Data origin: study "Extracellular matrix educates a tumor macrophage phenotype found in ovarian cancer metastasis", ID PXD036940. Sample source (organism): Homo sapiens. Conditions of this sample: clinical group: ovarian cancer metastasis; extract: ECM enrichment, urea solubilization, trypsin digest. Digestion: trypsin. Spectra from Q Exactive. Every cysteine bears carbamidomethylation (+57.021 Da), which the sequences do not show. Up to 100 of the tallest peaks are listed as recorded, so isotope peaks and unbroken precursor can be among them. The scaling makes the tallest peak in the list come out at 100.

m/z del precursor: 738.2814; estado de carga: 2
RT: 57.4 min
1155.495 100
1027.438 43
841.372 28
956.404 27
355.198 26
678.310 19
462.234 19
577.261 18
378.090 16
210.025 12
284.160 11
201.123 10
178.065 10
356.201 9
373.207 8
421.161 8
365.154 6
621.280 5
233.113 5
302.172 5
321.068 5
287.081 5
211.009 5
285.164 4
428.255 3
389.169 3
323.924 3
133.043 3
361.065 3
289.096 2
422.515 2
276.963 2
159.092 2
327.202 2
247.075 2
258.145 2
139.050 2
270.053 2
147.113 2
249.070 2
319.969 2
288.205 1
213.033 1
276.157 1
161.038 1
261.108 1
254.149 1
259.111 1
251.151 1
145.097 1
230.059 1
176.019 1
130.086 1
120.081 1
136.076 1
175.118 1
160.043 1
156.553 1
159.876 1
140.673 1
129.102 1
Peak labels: 147.113 y1 +K | 276.157 y2 +E | 462.234 y3 +W | 577.261 y4 +D | 678.310 y5 +T | 841.372 y6 +Y | 956.404 y7 +N[Deamidated] | 1027.438 y8 +A | 1155.495 y10 +GA | 321.068 b2 +CC | 378.090 b3 +G | 129.102 y1-H2O | 130.086 y1-NH3 | 258.145 y2-H2O | 133.043 a1 | 289.096 internal-CGA | 136.076 immonium Y | 159.092 immonium W
Match: CCGAAN[Deamidated]YTDWEK (0.99)
PTMs: deamidation on N6; Molecular formula: C61H86N16O23S2; Calculated mass: 1474.5493 Da; Error: -0.7 ppm; Intensity explained: 63%; Bond coverage: 10 of 11; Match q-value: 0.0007; Neutral mass: 1474.548 Da